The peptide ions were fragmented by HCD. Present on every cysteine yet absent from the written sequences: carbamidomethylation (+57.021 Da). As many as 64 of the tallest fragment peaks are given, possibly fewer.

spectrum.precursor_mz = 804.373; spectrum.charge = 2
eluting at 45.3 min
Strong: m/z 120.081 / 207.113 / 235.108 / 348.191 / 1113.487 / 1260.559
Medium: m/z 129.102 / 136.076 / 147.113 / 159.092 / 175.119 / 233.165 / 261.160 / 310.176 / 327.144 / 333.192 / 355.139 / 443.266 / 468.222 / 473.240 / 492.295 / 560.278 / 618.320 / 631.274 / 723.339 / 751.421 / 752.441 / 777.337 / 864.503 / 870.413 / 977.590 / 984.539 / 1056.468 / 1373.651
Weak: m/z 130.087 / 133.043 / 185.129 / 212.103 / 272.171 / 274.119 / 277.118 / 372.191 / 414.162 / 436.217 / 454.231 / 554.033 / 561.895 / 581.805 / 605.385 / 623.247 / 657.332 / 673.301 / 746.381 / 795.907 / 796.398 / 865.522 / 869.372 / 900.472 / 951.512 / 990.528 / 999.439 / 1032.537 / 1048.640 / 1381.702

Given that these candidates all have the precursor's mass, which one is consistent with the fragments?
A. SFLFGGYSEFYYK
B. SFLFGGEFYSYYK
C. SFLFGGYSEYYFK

Option: B; peptide: SFLFGGEFYSYYK.

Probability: 0.99
Ion assignments:
120.081	immonium F
129.102	y1-H2O
130.087	y1-NH3
136.076	immonium Y
147.113	y1
207.113	a2
233.165	int. FL-CO
235.108	b2
261.160	int. FL
277.118	int. EF
310.176	y2
348.191	b3
473.240	y3
560.278	y4
723.339	y5
870.413	y6
999.439	y7
1056.468	y8
1113.487	y9
1260.559	y10
1373.651	y11